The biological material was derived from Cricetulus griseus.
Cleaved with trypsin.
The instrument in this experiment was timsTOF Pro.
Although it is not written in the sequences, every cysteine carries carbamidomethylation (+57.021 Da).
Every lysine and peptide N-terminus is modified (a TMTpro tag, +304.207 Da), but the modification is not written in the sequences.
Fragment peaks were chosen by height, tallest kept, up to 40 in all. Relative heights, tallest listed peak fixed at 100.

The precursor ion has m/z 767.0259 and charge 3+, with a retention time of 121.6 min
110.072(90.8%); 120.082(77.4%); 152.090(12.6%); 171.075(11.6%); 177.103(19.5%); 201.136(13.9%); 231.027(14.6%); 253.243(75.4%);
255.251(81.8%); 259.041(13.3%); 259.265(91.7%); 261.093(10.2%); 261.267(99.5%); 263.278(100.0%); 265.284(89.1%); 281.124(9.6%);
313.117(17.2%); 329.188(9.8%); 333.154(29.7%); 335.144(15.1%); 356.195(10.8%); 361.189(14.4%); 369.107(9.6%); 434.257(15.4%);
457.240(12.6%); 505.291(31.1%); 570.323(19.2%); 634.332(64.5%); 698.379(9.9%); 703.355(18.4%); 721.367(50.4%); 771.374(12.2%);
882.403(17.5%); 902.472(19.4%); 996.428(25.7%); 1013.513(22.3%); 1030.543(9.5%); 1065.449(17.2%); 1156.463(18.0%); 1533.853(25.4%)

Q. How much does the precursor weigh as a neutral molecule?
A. First m/z − 1.00728, then × 3: 2298.056 Da.

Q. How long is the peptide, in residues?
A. Number of residues: 17.

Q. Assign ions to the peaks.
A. 356.195 y3; 457.240 y4; 570.323 y5; 698.379 y6; 902.472 y8; 1030.543 y9; 434.257 b1; 505.291 b2; 634.332 b3; 721.367 b4; 996.428 b6; 1156.463 b7; 1013.513 y9-NH3; 703.355 b4-H2O; 333.154 int QGF; 110.072 immonium H; 120.082 immonium F

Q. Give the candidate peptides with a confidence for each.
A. EAESCDCLQGFQLTHSL
P(correct): 0.99
Alternatives: none

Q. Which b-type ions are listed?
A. b1, b2, b3, b4, b6 and b7.

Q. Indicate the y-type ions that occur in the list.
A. y3, y4, y5, y6, y8 and y9.

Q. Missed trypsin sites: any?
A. None were missed.